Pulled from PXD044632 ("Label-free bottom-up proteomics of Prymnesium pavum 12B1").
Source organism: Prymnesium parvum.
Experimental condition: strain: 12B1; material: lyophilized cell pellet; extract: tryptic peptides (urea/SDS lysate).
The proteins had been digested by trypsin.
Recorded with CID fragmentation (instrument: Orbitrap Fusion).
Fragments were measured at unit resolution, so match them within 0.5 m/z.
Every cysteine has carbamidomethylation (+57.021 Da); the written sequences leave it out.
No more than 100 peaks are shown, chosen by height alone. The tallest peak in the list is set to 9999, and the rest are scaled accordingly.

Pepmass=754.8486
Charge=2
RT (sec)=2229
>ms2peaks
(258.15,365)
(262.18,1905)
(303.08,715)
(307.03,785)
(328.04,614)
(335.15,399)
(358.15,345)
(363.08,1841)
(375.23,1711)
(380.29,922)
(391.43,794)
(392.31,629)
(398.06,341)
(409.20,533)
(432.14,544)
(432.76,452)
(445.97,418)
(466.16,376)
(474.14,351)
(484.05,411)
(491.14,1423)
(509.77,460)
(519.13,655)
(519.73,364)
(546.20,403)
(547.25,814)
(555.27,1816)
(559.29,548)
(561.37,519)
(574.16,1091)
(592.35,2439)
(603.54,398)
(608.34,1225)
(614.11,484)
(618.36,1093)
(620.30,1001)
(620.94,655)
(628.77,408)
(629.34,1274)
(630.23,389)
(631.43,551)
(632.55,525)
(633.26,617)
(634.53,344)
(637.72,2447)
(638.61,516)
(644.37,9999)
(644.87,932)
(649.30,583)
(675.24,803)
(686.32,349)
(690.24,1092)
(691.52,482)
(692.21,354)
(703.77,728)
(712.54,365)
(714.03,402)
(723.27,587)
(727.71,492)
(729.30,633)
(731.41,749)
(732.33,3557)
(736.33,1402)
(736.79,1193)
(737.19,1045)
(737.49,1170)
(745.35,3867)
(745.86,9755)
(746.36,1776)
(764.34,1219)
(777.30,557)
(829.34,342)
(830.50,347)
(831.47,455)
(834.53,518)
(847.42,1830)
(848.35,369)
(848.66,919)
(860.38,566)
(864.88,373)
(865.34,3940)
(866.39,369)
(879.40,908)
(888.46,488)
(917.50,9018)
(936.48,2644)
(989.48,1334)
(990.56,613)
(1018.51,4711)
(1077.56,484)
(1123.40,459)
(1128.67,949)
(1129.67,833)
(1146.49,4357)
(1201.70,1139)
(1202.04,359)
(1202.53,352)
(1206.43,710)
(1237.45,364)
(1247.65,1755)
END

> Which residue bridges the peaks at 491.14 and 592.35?
A gap of 101.21 fits threonine (T), residue mass 101.05.

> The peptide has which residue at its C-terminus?
The residue is arginine (R).

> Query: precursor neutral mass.
1507.683 Da, the result of (m/z minus 1.00728) times 2.

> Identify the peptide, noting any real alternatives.
YAQQTGDTPGDISR
Probability correct: 0.99

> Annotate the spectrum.
y2 +SR 262.18, y3 +I 375.23, y5 +GD 547.25, y6 +P 644.37, y7 +T 745.35, y8 +D 860.38, y9 +G 917.50, y10 +T 1018.51, y10(2+) 509.77, y11 +Q 1146.49, b3 +YAQ 363.08, b4 +Q 491.14, b5 +T 592.35, b6 +G 649.30, b7 +D 764.34, b8 +T 865.34, b12 1247.65, b4-17 474.14, b8-18 847.42, a3 335.15, a7 736.33, b5-18 or y11(2+) 574.16, parent-18(2+) 745.86, b8+i 866.39

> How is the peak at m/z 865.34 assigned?
m/z 865.34 represents b8, namely the first 8 residues (YAQQTGDT), charge 1+.

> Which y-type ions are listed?
y2, y3, y5, y6, y7, y8, y9, y10 and y11.